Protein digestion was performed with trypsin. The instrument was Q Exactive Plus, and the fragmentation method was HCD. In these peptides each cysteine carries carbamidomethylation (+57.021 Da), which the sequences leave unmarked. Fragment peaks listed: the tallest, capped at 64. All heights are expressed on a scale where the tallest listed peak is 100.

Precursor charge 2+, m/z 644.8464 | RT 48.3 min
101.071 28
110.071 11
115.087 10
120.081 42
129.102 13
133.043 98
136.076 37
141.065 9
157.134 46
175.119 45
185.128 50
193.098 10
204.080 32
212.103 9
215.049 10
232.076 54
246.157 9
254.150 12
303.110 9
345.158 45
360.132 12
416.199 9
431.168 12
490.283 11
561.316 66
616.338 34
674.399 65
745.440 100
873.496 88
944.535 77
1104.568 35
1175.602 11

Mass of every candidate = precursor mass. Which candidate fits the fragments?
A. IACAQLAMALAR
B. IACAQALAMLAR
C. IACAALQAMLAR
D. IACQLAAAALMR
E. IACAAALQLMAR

B = IACAQALAMLAR.

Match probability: 99%
Assignments:
Imm-Q: 101.071
Imm-C(cam): 133.043
a2: 157.134
y1: 175.119
b2: 185.128
int AC-CO: 204.080
int AC: 232.076
y2: 246.157
int ACA: 303.110
b3: 345.158
int CAQ: 360.132
b4: 416.199
int ACAQ: 431.168
y4: 490.283
y5: 561.316
y6: 674.399
y7: 745.440
y8: 873.496
y9: 944.535
y10: 1104.568
y11: 1175.602